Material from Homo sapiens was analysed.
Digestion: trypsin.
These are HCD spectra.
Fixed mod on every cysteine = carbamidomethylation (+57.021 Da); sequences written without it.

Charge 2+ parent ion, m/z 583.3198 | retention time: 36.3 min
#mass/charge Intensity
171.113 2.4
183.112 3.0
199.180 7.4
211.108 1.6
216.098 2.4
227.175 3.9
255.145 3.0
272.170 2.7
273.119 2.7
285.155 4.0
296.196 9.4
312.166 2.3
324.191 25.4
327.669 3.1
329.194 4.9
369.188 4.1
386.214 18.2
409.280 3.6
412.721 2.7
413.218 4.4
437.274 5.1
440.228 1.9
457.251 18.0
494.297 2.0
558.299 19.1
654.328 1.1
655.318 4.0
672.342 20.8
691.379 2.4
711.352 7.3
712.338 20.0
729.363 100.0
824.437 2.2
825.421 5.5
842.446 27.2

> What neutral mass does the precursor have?
Multiplying (m/z − 1.00728) by 2 gives a neutral mass of 1164.625 Da.

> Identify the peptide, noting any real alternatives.
(-17.03)-QVILGNTAGGPR, probability 0.99

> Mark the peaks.
171.113 int(LG), 183.112 a2, 199.180 int(IL-CO), 211.108 b2, 216.098 int(NT), 227.175 int(IL), 255.145 y2-NH3, 272.170 y2, 273.119 int(GNT), 285.155 int(LGN), 296.196 a3, 312.166 y3-NH3, 324.191 b3, 327.669 y7-H2O^2, 329.194 y3, 369.188 y4-NH3, 386.214 y4, 409.280 a4, 412.721 y9-H2O^2, 413.218 y9-NH3^2, 437.274 b4, 440.228 y5-NH3, 457.251 y5, 494.297 b5, 558.299 y6, 654.328 y7-H2O, 655.318 y7-NH3, 672.342 y7, 691.379 b7-H2O, 711.352 y8-H2O, 712.338 y8-NH3, 729.363 y8, 824.437 y9-H2O, 825.421 y9-NH3, 842.446 y9